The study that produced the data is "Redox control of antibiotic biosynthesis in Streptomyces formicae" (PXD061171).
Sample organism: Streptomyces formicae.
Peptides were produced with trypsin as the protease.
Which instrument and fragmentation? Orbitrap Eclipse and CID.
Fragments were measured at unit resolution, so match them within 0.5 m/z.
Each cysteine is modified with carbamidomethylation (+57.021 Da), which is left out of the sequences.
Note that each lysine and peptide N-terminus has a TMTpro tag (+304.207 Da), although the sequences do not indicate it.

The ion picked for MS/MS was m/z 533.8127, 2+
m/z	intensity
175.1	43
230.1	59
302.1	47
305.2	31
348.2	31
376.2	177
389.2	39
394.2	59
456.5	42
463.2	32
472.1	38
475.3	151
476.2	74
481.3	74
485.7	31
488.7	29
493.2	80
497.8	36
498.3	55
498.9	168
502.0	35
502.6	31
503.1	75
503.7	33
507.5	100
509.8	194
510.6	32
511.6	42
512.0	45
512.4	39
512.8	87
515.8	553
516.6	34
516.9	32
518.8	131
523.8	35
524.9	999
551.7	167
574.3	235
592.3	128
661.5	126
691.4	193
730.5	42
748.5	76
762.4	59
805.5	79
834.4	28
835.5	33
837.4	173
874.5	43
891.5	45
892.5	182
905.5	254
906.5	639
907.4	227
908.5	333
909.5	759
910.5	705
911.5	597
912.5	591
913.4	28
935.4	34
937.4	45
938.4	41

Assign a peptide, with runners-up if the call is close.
{"AVVSSGSR": "very strong"}

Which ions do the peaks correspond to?
175.1 → y1
493.2 → y5
592.3 → y6
691.4 → y7
376.2 → b1
475.3 → b2
574.3 → b3
661.5 → b4
748.5 → b5
805.5 → b6
892.5 → b7
302.1 → y3-NH3
389.2 → y4-NH3
730.5 → b5-H2O
874.5 → b7-H2O
348.2 → a1
524.9 → p-H2O(2+)

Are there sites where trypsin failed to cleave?
Zero missed sites.

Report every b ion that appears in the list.
b1, b2, b3, b4, b5, b6 and b7.

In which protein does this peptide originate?
ATP-dependent Clp protease adapter protein ClpS (clpS, A0A291Q9G5), residues 73 to 80.

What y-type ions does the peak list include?
y1, y5, y6 and y7.